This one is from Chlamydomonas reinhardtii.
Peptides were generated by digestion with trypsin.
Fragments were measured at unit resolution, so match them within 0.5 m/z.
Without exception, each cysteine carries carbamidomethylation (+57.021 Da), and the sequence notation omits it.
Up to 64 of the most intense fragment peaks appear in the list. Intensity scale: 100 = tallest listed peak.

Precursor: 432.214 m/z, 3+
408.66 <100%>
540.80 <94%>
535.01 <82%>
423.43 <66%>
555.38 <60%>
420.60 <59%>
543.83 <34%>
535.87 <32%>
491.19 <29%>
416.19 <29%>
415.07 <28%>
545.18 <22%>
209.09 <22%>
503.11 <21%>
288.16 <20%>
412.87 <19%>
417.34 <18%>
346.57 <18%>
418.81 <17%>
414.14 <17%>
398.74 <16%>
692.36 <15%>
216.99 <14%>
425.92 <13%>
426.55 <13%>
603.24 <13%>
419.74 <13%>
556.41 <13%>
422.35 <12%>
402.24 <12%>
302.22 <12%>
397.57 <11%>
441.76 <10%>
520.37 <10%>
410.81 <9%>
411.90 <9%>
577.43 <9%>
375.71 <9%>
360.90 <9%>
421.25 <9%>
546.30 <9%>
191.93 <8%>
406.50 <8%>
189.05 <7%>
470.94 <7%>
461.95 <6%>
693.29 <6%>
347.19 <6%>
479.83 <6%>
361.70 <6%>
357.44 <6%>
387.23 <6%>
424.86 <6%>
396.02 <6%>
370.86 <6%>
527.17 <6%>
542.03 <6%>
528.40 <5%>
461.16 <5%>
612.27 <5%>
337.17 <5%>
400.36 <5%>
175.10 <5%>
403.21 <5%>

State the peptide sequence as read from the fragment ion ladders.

From precursor m/z 432.214 and charge 3+, the neutral mass comes to 1293.620 Da.

y series, reading in from the C-terminus, initial value water plus a proton (19.018):
y1 175.10: +156.08 = R
y2 288.16: +113.06 = L/I
y3 416.19: +128.03 = K/Q
y4 545.18: +128.99 = E
y5 692.36: +147.18 = F
Remaining mass between the last y ion and MH+: 602.27 = an unread stretch

The b ions, taken from the N-terminus, build up from a proton (1.007):
b2 209.09: +208.08 = a mass that would fit A + H
b3 337.17: +128.08 = K/Q
b5 603.24: +266.07 = a mass that would fit E + H

Result: <208.08>(K/Q)<266.07>FE(K/Q)LR, incomplete where a mass is shown. L stands for leucine or isoleucine, which have the same mass.

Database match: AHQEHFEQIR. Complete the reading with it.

The gap of 208.08 is AH, calculated 208.096.
The gap of 266.07 is EH, calculated 266.102.
The peptide's calculated mass is 1293.621 Da.

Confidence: 99%
Identified fragments: 175.10 (y1 +R), 288.16 (y2 +I), 416.19 (y3 +Q), 545.18 (y4 +E), 692.36 (y5 +F), 346.57 (y5²⁺), 479.83 (y7²⁺ +EH), 543.83 (y8²⁺ +Q), 612.27 (y9²⁺ +H), 408.66 (y9³⁺), 209.09 (b2 +AH), 337.17 (b3 +Q), 603.24 (b5 +EH), 302.22 (b5²⁺), 375.71 (b6²⁺ +F), 527.17 (y4-H2O), 546.30 (y4 isotope), 693.29 (y5 isotope)